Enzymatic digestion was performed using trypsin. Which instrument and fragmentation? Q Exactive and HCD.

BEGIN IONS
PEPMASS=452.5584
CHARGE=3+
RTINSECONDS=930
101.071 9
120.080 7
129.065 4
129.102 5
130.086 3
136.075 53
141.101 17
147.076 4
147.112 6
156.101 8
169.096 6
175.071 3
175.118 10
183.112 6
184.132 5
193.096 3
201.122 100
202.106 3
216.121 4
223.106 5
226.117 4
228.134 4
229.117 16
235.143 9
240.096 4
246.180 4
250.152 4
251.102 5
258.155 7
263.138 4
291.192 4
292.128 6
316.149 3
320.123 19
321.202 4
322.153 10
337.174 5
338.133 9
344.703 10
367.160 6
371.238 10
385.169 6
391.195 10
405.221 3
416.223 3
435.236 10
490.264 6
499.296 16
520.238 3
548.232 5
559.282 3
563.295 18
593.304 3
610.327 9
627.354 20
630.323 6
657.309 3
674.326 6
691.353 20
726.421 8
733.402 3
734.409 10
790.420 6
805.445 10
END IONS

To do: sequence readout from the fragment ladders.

The precursor m/z of 452.5584 at charge 3+ translates to a neutral mass of 1354.653 Da.

y ions: C-terminus first, starting mass water plus a proton (19.018):
y1 175.118: +156.100 = R
y2 322.153: +147.035 = M(+15.99)
y3 435.236: +113.083 = L/I
y4 563.295: +128.059 = Q
y5 691.353: +128.058 = Q
y6 790.420: +99.067 = V
End of the y ladder to MH+: 565.24 = unidentified residues

From a start of one proton (1.007), the b ions read from the N-terminal end:
b2 229.117: +228.110 = a gap (could be D + L/I, or E + V, or M + P, in either order)
b3 316.149: +87.032 = S

Given the precursor mass, the b ion at 316.149 and the y ion at 790.420 break bonds that are 250.10 apart: a gap (could be S + Y, in either order)

From these steps alone: (228.110 Da)S(250.10 Da)VQQLM(ox)R. Each L may be isoleucine.

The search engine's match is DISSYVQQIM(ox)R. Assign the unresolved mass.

228.110 Da is DI, whose residues add up to 228.111.
250.10 Da is SY, whose residues add up to 250.095.
Total: 1354.655 Da calculated, 1354.653 Da from the precursor.

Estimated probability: 99%
Fragment annotation:
- y1, 175.12
- y2, 322.15
- y3, 435.24
- y4, 563.30
- y5, 691.35
- y6, 790.42
- b2, 229.12
- b3, 316.15
- y2-CH4SO, 258.16
- y3-CH4SO, 371.24
- y4-CH4SO, 499.30
- y5-CH4SO, 627.35
- y5-NH3, 674.33
- y6-CH4SO, 726.42
- b4-H2O, 385.17
- b5-H2O, 548.23
- a2, 201.12
- int(SS-CO), 147.08
- int(SS), 175.07
- int(SY-CO), 223.11
- int(VQ), 228.13
- int(YV-CO), 235.14
- int(SY), 251.10
- int(YV), 263.14
- int(SSY-H2O), 320.12
- int(SSY), 338.13
- int(YVQ), 391.20
- Q immonium, 101.07
- Y immonium, 136.08